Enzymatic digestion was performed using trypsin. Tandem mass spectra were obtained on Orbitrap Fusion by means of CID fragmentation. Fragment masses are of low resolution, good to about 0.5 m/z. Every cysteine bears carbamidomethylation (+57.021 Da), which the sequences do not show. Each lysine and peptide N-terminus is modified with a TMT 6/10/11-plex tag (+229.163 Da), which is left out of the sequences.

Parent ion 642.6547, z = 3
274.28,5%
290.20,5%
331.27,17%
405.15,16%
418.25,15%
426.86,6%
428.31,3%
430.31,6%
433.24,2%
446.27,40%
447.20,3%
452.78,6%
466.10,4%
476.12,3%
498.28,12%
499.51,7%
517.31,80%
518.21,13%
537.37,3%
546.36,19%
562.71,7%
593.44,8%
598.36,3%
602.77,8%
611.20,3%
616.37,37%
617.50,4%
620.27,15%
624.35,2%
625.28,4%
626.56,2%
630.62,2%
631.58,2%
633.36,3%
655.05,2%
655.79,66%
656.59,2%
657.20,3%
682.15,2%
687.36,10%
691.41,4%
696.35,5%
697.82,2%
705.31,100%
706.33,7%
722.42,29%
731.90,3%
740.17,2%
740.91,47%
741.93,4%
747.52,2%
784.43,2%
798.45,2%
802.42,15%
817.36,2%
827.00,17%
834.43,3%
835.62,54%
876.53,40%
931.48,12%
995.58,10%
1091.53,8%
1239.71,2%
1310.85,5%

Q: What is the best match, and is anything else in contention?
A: TVYEICEDAVADGVR (99%)

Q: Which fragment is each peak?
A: 274.28 = y2 | 446.27 = y4 | 517.31 = y5 | 616.37 = y6 | 687.36 = y7 | 802.42 = y8 | 931.48 = y9 | 1091.53 = y10 | 546.36 = y10++ | 602.77 = y11++ | 430.31 = b2 | 593.44 = b3 | 722.42 = b4 | 835.62 = b5 | 418.25 = b5++ | 995.58 = b6 | 498.28 = b6++ | 1239.71 = b8 | 620.27 = b8++ | 655.79 = b9++ | 705.31 = b10++ | 740.91 = b11++ | 827.00 = b13++ | 876.53 = b14++ | 428.31 = y4-H2O | 598.36 = y6-H2O | 784.43 = y8-H2O | 696.35 = b10-H2O++ | 731.90 = b11-H2O++ | 331.27 = y3 or b1 | 447.20 = y4 isotope | 518.21 = y5 isotope | 617.50 = y6 isotope